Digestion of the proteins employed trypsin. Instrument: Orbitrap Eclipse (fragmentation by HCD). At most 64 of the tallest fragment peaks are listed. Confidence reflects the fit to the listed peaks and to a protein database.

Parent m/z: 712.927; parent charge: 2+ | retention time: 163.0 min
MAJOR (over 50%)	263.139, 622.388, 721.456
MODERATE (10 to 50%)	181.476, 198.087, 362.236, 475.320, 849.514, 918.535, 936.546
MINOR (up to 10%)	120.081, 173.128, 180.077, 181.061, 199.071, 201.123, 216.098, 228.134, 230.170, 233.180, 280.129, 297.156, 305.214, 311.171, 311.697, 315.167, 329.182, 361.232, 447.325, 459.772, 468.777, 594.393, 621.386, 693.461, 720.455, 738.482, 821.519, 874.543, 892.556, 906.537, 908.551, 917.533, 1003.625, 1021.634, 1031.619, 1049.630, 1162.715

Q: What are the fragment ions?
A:
ion	m/z
y2	263.139
b1	362.236
b2	475.320
b3	622.388
b4	721.456
b5	849.514
b6	936.546
b7	1049.630
b8	1162.715
b6-H2O	918.535
b7-H2O	1031.619
a2	447.325
a3	594.393
a4	693.461
a5	821.519
a6	908.551
a7	1021.634
int(SL-CO)	173.128
int(QS-H2O)	198.087
int(SL)	201.123
int(QS)	216.098
int(VQ)	228.134
int(VQS-H2O)	297.156
int(QSL-H2O)	311.171
int(VQS)	315.167
int(QSL)	329.182
immonium F	120.081
intact tag	305.214

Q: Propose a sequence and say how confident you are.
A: (+304.21)-GIFVQSLIPF (confidence 0.99)

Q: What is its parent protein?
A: Inactive hydroxysteroid dehydrogenase-like protein 1 (HSDL1, Q3SXM5, Homo sapiens), residues 240 to 249; it is shared, with other genes numbering 1.